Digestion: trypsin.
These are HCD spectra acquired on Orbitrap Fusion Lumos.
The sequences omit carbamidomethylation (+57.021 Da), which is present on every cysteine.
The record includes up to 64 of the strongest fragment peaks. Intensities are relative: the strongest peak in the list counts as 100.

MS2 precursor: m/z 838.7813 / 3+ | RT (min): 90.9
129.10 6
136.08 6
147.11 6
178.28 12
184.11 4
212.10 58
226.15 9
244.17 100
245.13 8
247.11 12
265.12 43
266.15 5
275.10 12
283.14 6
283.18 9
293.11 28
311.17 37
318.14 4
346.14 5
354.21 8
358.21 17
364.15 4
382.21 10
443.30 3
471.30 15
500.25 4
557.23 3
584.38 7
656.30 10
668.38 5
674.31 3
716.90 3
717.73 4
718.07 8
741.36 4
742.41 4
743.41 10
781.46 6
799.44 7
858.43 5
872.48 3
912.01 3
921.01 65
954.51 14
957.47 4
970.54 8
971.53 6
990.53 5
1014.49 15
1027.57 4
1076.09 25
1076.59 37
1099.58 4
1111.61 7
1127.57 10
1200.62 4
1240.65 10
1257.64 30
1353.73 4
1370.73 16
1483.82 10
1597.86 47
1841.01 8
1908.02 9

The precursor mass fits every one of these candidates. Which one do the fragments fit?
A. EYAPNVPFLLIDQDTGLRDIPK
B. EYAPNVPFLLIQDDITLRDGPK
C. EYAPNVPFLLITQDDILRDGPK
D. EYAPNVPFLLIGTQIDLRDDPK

D, namely EYAPNVPFLLIGTQIDLRDDPK. Matched b and y ions by option: 16 for A, 16 for B, 16 for C and 20 for D.

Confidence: very high
Ions assigned:
m/z 244.17: y2
m/z 921.01: y16^2+
m/z 212.10: internal PN
m/z 265.12: a2
m/z 1076.59: y19^2+ isotope
m/z 311.17: internal PNV
m/z 1257.64: y11
m/z 293.11: b2
m/z 1076.09: y19^2+
m/z 358.21: internal PFL
m/z 1370.73: y12
m/z 471.30: internal PFLL
m/z 1014.49: b9-NH3
m/z 275.10: b2-H2O
m/z 743.41: y6
m/z 1127.57: b10-NH3
m/z 1483.82: y13
m/z 382.21: internal APNV
m/z 656.30: b6-H2O
m/z 226.15: y2-H2O
m/z 1841.01: y16
m/z 245.13: internal PF
m/z 718.07: y19^3+ isotope
m/z 970.54: y17^2+
m/z 584.38: internal PFLLI
m/z 1111.61: y20^2+
m/z 283.14: internal APN
m/z 136.08: immonium Y
m/z 147.11: y1
m/z 129.10: y1-H2O
m/z 668.38: internal PNVPFL
m/z 346.14: b3-H2O
m/z 858.43: y7
m/z 184.11: internal PN-CO
m/z 500.25: internal DLRD
m/z 1200.62: y10
m/z 364.15: b3
m/z 1027.57: y18^2+
m/z 717.73: y19^3+
m/z 742.41: y13^2+
m/z 1099.58: y9
m/z 557.23: b5-H2O
m/z 912.01: y16-H2O^2+
m/z 872.48: y15^2+
m/z 674.31: b6